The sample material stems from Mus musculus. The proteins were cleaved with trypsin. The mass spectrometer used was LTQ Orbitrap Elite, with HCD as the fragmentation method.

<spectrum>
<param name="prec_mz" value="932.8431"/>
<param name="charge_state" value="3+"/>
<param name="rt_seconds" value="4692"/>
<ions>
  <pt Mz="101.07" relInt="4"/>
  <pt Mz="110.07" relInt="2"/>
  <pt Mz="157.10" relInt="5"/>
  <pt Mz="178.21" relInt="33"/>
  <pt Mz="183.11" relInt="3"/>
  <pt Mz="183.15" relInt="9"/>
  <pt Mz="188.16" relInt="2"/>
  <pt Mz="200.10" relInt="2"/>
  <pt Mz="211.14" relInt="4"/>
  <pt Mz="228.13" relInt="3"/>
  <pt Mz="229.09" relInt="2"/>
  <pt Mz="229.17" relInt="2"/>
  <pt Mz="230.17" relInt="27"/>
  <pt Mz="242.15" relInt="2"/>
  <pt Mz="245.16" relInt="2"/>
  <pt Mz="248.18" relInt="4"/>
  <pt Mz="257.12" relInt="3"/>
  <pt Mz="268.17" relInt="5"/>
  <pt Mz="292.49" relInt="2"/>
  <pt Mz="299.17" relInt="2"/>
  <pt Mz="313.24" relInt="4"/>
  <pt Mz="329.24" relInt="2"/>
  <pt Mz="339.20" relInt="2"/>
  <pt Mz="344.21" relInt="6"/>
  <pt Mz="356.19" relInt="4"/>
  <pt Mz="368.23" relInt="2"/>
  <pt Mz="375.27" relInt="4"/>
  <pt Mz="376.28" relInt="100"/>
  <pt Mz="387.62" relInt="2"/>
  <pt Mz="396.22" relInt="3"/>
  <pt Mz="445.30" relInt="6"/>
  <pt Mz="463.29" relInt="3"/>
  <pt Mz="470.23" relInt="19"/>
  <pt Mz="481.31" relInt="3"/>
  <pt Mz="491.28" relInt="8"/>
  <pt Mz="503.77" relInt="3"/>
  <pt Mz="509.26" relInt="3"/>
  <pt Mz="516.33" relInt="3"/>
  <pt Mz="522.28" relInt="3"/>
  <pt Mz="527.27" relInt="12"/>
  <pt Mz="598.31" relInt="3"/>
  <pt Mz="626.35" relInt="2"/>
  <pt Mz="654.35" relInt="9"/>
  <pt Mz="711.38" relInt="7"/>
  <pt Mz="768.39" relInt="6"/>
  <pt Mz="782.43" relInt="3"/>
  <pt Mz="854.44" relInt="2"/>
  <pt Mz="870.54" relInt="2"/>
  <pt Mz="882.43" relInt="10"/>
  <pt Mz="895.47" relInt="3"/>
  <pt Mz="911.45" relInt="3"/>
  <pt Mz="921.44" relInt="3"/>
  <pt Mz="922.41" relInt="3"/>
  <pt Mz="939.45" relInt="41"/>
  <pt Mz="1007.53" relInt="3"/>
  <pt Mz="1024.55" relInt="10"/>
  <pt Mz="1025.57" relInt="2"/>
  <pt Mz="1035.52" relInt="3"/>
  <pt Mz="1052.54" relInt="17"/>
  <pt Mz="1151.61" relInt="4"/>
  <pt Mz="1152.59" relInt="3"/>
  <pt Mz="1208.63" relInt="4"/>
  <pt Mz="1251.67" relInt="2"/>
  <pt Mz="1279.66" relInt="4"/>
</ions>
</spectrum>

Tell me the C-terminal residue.
Lysine, K.

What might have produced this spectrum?
[TMT6plex]-NFYGGNGIVGAQVPLGAGIALAC[Trioxidation]K[TMT6plex]
Assignment confidence: 90%

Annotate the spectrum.
ion	m/z
immonium Q	101.07
VG internal	157.10
PL-CO internal	183.15
AQ internal	200.10
PL internal	211.14
QV internal	228.13
GGN internal	229.09
tag ion	230.17
LGA internal	242.15
GAQ internal	257.12
PLG internal	268.17
AQV internal	299.17
PLGA internal	339.20
b1	344.21
y1	376.28
AQVP internal	396.22
a2	463.29
b2	491.28
y2-H2O	509.26
y2	527.27
y3	598.31
a3	626.35
b3	654.35
b5	768.39
y5	782.43
a6	854.44
b6	882.43
a7	911.45
b7-H2O	921.44
b7	939.45
a8	1024.55
b8	1052.54
b9	1151.61
b10	1208.63
a11	1251.67
b11	1279.66

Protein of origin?
Pyruvate dehydrogenase E1 component subunit alpha, somatic form, mitochondrial (Pdha1, P35486), residues 159 to 182.